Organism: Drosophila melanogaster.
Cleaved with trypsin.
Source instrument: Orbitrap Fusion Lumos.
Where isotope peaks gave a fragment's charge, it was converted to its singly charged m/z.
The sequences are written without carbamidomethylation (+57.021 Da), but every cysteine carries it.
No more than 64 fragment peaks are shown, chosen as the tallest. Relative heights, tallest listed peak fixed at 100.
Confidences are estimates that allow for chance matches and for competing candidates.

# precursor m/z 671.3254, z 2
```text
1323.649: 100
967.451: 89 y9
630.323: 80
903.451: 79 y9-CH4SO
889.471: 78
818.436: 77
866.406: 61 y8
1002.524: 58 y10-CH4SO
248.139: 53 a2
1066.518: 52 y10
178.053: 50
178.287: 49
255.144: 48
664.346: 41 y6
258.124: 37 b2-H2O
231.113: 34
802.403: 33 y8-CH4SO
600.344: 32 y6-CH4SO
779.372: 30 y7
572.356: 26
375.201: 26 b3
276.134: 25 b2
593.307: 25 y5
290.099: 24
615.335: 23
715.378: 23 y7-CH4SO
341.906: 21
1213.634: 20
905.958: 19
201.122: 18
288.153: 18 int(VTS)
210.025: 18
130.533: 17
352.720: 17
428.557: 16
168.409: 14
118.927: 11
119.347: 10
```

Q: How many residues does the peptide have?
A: Length: 12 residues.

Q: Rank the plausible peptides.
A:
* QFVTSDAGTIM(+15.99)R	firm, 99%

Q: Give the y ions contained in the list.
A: y5, y6, y7, y8, y9 and y10.